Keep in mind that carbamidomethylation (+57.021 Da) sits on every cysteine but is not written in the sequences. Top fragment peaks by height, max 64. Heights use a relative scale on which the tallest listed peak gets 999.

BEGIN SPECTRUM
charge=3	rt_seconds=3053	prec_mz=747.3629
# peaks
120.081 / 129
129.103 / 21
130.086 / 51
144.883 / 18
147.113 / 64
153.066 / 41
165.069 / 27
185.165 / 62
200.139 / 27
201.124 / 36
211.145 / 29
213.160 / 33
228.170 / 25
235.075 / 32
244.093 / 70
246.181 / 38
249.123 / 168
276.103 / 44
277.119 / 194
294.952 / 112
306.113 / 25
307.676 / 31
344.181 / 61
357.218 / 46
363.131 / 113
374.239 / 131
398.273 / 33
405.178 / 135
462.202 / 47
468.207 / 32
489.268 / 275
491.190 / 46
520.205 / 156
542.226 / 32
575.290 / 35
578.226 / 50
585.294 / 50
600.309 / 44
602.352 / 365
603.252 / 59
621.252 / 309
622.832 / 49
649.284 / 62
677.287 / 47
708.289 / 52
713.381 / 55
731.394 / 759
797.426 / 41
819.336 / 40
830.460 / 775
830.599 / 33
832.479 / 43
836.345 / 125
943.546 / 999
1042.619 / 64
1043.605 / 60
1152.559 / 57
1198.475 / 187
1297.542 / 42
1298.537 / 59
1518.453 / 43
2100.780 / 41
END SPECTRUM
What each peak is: 147.113 y_1; 246.181 y_2; 374.239 y_3; 489.268 y_4; 602.352 y_5; 731.394 y_6; 830.460 y_7; 943.546 y_8; 1042.619 y_9; 277.119 b_2; 405.178 b_3; 520.205 b_4; 621.252 b_5; 708.289 b_6; 836.345 b_7; 1198.475 b_10; 1297.542 b_11; 129.103 y_1-H2O; 130.086 y_1-NH3; 228.170 y_2-H2O; 357.218 y_3-NH3; 713.381 y_6-H2O; 249.123 a_2; 185.165 int VL-CO; 213.160 int VL; 235.075 int SM[+15.9949]; 244.093 int QD; 276.103 int M[+15.9949]Q; 363.131 int QSM[+15.9949]; 462.202 int SM[+15.9949]QV; 491.190 int QSM[+15.9949]Q; 120.081 imm F; 1298.537 b_11 M+1
Putative peptide: FEQDTSQSM[+15.9949]QVLVEIDQVK
Confidence: high
Mods: oxidation on M9 | Precursor error: -0.4 ppm | Explained intensity: 82% | Bond coverage: 15 of 18 | Protein match: Conserved oligomeric Golgi complex subunit 7 (COG7, P83436) | Position in protein: 97-115 | Measured neutral mass: 2239.067 Da | Order not fixed by the main ion series: F1-E2, S8-Q10

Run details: Species: Homo sapiens. Proteins were cut into peptides with trypsin. Frag. method: HCD.